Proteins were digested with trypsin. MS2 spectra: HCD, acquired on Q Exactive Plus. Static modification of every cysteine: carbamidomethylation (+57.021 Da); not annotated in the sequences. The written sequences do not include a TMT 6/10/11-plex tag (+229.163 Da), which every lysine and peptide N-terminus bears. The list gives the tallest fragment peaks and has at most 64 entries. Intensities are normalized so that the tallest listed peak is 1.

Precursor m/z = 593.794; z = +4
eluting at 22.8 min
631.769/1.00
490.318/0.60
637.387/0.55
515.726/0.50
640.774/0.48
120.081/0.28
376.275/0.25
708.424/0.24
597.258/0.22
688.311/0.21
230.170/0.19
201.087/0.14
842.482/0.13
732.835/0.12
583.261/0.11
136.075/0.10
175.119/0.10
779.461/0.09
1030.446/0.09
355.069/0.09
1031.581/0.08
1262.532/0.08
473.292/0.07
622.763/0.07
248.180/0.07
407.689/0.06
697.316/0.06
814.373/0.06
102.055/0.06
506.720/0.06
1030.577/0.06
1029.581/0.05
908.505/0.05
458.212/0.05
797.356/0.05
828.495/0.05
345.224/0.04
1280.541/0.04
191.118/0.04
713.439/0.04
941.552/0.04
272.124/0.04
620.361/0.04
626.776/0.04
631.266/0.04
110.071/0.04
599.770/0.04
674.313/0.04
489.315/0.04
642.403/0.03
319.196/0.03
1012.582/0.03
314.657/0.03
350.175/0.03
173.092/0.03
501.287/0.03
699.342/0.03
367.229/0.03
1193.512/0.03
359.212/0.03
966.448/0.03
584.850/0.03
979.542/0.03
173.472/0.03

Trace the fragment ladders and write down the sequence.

Charge 4+ and m/z 593.794 put the neutral mass of the precursor at 2371.147 Da.

y series from the C-terminal end, starting value H2O + H+ (19.018):
y1 376.275: +357.257 = K(+229.16)
y2 490.318: +114.043 = N
y3 637.387: +147.069 = F
y4 708.424: +71.037 = A
y5 779.461: +71.037 = A
y6 908.505: +129.044 = E
y7 979.542: +71.037 = A
Remaining mass between the last y ion and MH+: 1392.61 = a stretch that the mass alone does not identify

b series, reading in from the N-terminus, initial value a proton (1.007):
b1 367.229: +366.222 = H with the terminal +229.16
b(n) 699.342: +332.113 = a stretch that the mass alone does not identify
b(n) 814.373: +115.031 = D
b(n) 1030.446: +216.073 = perhaps D + T, or E + S (order unknown)
b(n) 1193.512: +163.066 = Y
b(n) 1280.541: +87.029 = S

Across the two ladders, b 1280.541 to the complement of y 979.542: 113.08 = L/I

These steps get as far as H[332.113 Da]D[216.073 Da]YSLAEAAFNK, leaving the gaps open. Read L as L or I.

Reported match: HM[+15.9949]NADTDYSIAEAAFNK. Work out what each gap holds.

Gap 332.113 -> M[+15.9949]NA (332.115)
Gap 216.073 -> TD (216.075)
Whole peptide: calculated 2371.152 Da, measured 2371.147.

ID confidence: confident
Peak identities: 102.055 imm(E) | 110.071 imm(H) | 120.081 imm(F) | 136.075 imm(Y) | 173.092 int AE-28 | 201.087 int AE | 230.170 tag ion | 272.124 int AEA | 314.657 b3^2 | 319.196 y3^2 | 350.175 b4^2 | 367.229 b1 | 376.275 y1 | 407.689 b5^2 | 458.212 b6^2 | 473.292 y2-17 | 490.318 y2 | 506.720 b7-18^2 | 515.726 b7^2 | 597.258 b8^2 | 620.361 y3-17 | 631.769 b9-18^2 | 637.387 y3 | 640.774 b9^2 | 688.311 b10-18^2 | 697.316 b10^2 | 699.342 b4 | 708.424 y4 | 732.835 b11^2 | 779.461 y5 | 797.356 b12^2 | 814.373 b5 | 908.505 y6 | 966.448 b7-64 | 979.542 y7 | 1030.446 b7 | 1193.512 b8 | 1262.532 b9-18 | 1280.541 b9